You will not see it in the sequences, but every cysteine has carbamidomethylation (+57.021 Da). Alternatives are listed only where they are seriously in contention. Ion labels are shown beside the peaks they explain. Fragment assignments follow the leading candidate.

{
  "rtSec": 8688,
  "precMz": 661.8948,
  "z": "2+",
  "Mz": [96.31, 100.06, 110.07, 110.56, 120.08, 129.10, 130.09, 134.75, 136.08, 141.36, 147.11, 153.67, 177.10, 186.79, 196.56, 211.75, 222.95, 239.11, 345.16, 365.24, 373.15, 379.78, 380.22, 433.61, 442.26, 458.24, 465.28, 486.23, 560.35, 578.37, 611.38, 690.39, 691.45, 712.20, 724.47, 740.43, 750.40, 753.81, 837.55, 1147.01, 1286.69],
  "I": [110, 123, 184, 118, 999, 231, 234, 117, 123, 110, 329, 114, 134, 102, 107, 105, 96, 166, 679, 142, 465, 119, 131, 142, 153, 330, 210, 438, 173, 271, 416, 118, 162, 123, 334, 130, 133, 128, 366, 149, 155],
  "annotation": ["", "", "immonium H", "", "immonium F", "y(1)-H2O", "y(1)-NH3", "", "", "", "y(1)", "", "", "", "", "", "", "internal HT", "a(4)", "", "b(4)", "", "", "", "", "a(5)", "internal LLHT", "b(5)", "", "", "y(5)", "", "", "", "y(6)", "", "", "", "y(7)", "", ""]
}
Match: [Gln->pyro-Glu]-QGGFILLHTLLK
Reliability: strong
Alternatives: none in contention
Mods: cyclisation to pyroglutamate on the N-terminus; Calculated monoisotopic mass: 1321.7758 Da; Precursor error: -0.6 ppm; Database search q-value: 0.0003; Protein match: Fatty acid synthase (FASN, A0A671VFH0); Order not shown by the fragments: Q1-F4, H8-L11

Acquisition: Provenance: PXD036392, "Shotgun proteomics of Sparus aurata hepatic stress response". The biological source of the sample is Sparus aurata. Sample conditions: material: liver; trial: overcrowding; time: 54 days. Enzyme: trypsin. Mass spectrometer used: Q Exactive.